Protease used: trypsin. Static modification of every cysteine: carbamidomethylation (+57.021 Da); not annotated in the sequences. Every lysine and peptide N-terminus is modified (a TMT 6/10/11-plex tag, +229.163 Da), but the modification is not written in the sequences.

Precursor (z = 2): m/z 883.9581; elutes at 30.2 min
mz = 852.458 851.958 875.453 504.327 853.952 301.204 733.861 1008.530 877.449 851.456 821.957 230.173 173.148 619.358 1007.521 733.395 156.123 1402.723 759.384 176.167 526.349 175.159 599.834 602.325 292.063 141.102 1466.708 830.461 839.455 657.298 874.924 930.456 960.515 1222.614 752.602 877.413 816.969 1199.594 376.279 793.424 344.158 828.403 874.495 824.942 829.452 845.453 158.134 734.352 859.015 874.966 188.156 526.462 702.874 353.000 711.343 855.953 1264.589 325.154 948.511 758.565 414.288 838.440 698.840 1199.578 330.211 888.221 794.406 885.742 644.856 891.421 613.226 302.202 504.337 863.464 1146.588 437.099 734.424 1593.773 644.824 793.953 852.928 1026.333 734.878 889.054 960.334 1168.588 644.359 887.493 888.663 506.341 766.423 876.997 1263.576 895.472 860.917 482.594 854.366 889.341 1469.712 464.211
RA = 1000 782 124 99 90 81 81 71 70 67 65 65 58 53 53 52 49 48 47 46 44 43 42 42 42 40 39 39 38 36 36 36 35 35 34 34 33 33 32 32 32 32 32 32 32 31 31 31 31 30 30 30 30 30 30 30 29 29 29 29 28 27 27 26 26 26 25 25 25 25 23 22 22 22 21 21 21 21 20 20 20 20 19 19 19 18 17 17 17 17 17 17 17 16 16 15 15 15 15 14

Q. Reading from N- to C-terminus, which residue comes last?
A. Lysine (K)

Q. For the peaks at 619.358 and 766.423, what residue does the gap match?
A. Observed 147.065, residue mass 147.068, matched to phenylalanine (F).

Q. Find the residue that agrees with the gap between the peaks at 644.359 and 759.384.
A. A residue mass of 115.027, that of aspartate (D), matches the observed gap of 115.025.

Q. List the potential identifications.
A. APM(+15.99)VDNGAFDGAK (secure)

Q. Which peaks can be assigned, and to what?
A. 376.28 -> y1 | 504.34 -> y3 | 619.36 -> y4 | 766.42 -> y5 | 1008.53 -> y8 | 1222.61 -> y10 | 1466.71 -> y12 | 733.86 -> y12++ | 301.20 -> b1 | 644.36 -> b4 | 759.38 -> b5 | 930.46 -> b7 | 1263.58 -> b10 | 602.33 -> y4-NH3 | 877.45 -> y7-NH3 | 1199.58 -> b10-CH4SO | 851.96 -> parent-CH4SO++ | 874.97 -> parent-H2O++ | 875.45 -> parent-NH3++ | 852.46 -> parent-CH4SO++ isotope

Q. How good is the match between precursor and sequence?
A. Calculated m/z 883.9610 implies an error of -3.3 ppm.

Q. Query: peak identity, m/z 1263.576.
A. That's b10 at m/z 1263.576, in other words the first 10 residues (APMVDNGAFD), charge 1+.

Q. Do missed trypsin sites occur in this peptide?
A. Missed sites: 0.